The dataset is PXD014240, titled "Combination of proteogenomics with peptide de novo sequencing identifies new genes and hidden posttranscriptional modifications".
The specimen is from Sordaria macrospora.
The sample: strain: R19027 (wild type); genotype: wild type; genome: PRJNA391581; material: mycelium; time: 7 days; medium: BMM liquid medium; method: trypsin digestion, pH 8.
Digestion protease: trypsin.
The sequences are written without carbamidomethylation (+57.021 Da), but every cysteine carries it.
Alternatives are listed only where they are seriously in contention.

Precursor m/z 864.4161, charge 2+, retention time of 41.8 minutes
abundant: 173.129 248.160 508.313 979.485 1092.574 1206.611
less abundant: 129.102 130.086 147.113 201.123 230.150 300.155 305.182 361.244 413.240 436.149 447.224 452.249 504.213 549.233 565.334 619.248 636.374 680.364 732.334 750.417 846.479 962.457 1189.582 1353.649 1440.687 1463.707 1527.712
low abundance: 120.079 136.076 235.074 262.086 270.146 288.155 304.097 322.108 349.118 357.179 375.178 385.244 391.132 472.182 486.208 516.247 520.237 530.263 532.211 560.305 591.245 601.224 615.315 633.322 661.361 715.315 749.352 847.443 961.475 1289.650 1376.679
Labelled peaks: 120.079 imm F, 129.102 y1-H2O, 130.086 y1-NH3, 147.113 y1, 173.129 a2, 201.123 b2, 230.150 y2-H2O, 235.074 SM[Oxidation] internal, 248.160 y2, 262.086 M[Oxidation]N internal, 270.146 b3-H2O, 288.155 b3, 304.097 SSM[Oxidation]-H2O internal, 322.108 SSM[Oxidation] internal, 349.118 SM[Oxidation]N internal, 357.179 b4-H2O, 361.244 y3, 436.149 SSM[Oxidation]N internal, 472.182 DNNQ internal, 504.213 b5-H2O, 508.313 y4, 636.374 y5, 749.352 b7, 750.417 y6, 961.475 y8-H2O, 962.457 y8-NH3, 979.485 y8, 1092.574 y9, 1189.582 y10-NH3, 1206.611 y10, 1289.650 y11-CH4SO, 1353.649 y11, 1376.679 y12-CH4SO, 1440.687 y12, 1463.707 y13-CH4SO, 1527.712 y13
Peptide: SISSM[Oxidation]NLDNNQFITK (99%)
Modified residues: oxidation on M5; Theoretical neutral mass: 1726.8196 Da; Precursor mass error: -1.1 ppm; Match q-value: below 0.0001; Protein match: Uncharacterized protein (SMACR_05542, A0A8S9A1P9); Protein positions: 159-173; Termini: one end was not made by the enzyme